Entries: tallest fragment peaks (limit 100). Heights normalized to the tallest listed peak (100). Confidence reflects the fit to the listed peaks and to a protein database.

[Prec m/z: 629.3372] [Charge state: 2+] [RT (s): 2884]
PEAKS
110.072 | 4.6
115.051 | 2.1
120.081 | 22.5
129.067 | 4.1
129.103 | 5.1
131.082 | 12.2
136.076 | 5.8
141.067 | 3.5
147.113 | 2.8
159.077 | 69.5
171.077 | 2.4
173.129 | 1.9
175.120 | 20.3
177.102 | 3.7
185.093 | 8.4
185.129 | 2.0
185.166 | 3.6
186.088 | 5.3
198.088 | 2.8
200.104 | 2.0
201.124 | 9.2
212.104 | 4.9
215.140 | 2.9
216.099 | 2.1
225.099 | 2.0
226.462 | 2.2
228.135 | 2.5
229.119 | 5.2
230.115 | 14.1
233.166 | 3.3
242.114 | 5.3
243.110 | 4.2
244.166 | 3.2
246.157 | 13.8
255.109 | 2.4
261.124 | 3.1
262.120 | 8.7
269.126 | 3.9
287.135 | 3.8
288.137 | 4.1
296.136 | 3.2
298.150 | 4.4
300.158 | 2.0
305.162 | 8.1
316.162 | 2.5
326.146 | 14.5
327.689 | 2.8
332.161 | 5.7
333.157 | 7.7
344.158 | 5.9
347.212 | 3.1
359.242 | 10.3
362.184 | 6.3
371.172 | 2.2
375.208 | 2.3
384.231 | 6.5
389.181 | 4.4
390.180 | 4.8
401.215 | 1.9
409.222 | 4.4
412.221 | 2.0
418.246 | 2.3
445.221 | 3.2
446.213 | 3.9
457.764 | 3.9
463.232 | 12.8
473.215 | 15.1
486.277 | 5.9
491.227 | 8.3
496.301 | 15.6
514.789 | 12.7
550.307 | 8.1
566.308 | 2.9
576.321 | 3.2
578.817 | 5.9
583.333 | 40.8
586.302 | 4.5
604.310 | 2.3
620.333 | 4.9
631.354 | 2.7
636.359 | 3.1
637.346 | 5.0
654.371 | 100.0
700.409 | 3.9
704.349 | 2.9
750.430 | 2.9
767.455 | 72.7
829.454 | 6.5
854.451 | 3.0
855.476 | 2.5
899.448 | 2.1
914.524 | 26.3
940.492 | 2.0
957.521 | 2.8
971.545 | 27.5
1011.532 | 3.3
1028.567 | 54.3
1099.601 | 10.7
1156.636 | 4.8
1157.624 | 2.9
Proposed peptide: TGAGGFIASHIAR
Reliability: confident, 99%
Molecular formula: C55H88N18O16; Calculated mass: 1256.6626 Da; Precursor error: -2.2 ppm; Bonds covered: 12 of 12; Order taken from the database: none
Ions assigned: 110.072 immonium H, 115.051 internal GG, 120.081 immonium F, 129.067 internal GA, 131.082 a2, 141.067 b2-H2O, 159.077 b2, 175.120 y1, 185.129 internal IA, 186.088 internal GAG, 212.104 b3-H2O, 225.099 internal SH, 230.115 b3, 243.110 internal GAGG, 246.157 y2, 262.120 internal GGF, 269.126 b4-H2O, 287.135 b4, 296.136 internal ASH, 316.162 a5, 326.146 b5-H2O, 327.689 y6²⁺, 333.157 internal AGGF, 344.158 b5, 359.242 y3, 384.231 y7²⁺, 409.222 internal IASH, 457.764 y8²⁺, 463.232 a6, 473.215 b6-H2O, 486.277 y9²⁺, 491.227 b6, 496.301 y4, 514.789 y10²⁺, 550.307 y11²⁺, 566.308 y5-NH3, 576.321 a7, 578.817 y12²⁺, 583.333 y5, 586.302 b7-H2O, 604.310 b7, 620.333 precursor-H2O²⁺, 636.359 y6-H2O, 637.346 y6-NH3, 654.371 y6, 750.430 y7-NH3, 767.455 y7, 899.448 b10, 914.524 y8, 971.545 y9, 1011.532 y10-NH3, 1028.567 y10, 1099.601 y11, 1156.636 y12

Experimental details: The protease used was trypsin. The experiment used HCD for fragmentation.